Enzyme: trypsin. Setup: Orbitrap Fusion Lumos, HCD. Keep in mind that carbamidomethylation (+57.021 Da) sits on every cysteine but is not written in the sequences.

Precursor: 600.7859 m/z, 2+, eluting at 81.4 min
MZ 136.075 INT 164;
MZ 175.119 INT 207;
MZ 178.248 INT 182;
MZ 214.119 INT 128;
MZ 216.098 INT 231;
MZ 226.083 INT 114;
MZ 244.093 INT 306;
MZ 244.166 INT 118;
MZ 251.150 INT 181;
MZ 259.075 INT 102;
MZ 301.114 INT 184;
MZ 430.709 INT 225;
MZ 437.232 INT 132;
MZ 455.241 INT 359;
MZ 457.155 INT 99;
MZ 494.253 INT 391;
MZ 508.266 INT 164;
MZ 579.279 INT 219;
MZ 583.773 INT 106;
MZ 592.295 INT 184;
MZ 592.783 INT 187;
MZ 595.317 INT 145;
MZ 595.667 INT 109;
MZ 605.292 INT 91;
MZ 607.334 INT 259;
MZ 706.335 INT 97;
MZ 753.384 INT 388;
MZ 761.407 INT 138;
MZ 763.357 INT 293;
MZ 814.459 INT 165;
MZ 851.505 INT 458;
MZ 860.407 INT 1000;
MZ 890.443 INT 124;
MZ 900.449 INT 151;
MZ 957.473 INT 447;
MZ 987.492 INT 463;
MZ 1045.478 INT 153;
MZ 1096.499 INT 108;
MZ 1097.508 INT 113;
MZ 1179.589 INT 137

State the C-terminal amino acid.
It is arginine (R).

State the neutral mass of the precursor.
Result 1199.557 Da; calc: (m/z − 1.00728) × 2.

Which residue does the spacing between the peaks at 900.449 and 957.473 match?
For a gap of 57.024, the match is glycine (G), with residue mass 57.021.

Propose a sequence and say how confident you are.
NEGFGTSGLYR (prob. 99%)

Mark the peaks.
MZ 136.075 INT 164 imm Y;
MZ 175.119 INT 207 y1+;
MZ 178.248 INT 182 ?;
MZ 214.119 INT 128 ?;
MZ 216.098 INT 231 a2+;
MZ 226.083 INT 114 b2-H2O+;
MZ 244.093 INT 306 b2+;
MZ 244.166 INT 118 ?;
MZ 251.150 INT 181 ?;
MZ 259.075 INT 102 ?;
MZ 301.114 INT 184 b3+;
MZ 430.709 INT 225 ?;
MZ 437.232 INT 132 ?;
MZ 455.241 INT 359 ?;
MZ 457.155 INT 99 ?;
MZ 494.253 INT 391 ?;
MZ 508.266 INT 164 ?;
MZ 579.279 INT 219 ?;
MZ 583.773 INT 106 ?;
MZ 592.295 INT 184 ?;
MZ 592.783 INT 187 ?;
MZ 595.317 INT 145 y5+;
MZ 595.667 INT 109 ?;
MZ 605.292 INT 91 ?;
MZ 607.334 INT 259 ?;
MZ 706.335 INT 97 ?;
MZ 753.384 INT 388 y7+;
MZ 761.407 INT 138 ?;
MZ 763.357 INT 293 ?;
MZ 814.459 INT 165 ?;
MZ 851.505 INT 458 ?;
MZ 860.407 INT 1000 ?;
MZ 890.443 INT 124 ?;
MZ 900.449 INT 151 y8+;
MZ 957.473 INT 447 y9+;
MZ 987.492 INT 463 ?;
MZ 1045.478 INT 153 ?;
MZ 1096.499 INT 108 ?;
MZ 1097.508 INT 113 ?;
MZ 1179.589 INT 137 ?

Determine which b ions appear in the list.
b2 and b3.

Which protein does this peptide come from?
Mitochondrial 2-oxodicarboxylate carrier (slc-25a21, O62347), residues 149 to 159.

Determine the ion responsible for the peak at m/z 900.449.
m/z 900.449 represents y8+, namely the last 8 residues (FGTSGLYR), charge 1+.